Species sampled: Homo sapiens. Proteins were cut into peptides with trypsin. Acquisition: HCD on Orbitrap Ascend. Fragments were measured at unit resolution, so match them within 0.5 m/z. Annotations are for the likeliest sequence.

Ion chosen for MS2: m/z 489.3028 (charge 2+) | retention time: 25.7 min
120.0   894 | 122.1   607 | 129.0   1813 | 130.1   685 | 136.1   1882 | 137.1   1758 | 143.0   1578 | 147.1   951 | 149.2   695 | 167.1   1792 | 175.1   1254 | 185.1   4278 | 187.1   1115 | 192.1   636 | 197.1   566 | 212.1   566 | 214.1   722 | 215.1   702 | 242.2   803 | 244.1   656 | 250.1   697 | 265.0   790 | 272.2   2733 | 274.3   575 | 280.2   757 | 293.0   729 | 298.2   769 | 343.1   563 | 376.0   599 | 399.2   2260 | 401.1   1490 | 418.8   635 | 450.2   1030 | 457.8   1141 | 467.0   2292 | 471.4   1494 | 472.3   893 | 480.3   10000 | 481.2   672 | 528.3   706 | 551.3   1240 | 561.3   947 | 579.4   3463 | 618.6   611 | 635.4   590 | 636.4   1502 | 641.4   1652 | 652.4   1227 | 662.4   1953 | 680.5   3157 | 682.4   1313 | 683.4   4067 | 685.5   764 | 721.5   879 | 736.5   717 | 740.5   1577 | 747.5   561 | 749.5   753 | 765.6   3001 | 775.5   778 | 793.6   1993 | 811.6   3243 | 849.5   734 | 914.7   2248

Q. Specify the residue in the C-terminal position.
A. R = arginine.

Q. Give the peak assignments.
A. 185.1: y1; 298.2: y2; 399.2: y3; 528.3: y4; 641.4: y5; 740.5: y6; 811.6: y7; 450.2: b4; 579.4: b5; 680.5: b6; 793.6: b7; 167.1: y1-H2O; 280.2: y2-H2O; 561.3: b5-H2O; 662.4: b6-H2O; 775.5: b7-H2O; 652.4: a6; 480.3: precursor-H2O^2

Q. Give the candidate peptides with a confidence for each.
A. R[Label:13C(6)15N(4)]AVLETIR[Label:13C(6)15N(4)] (99%)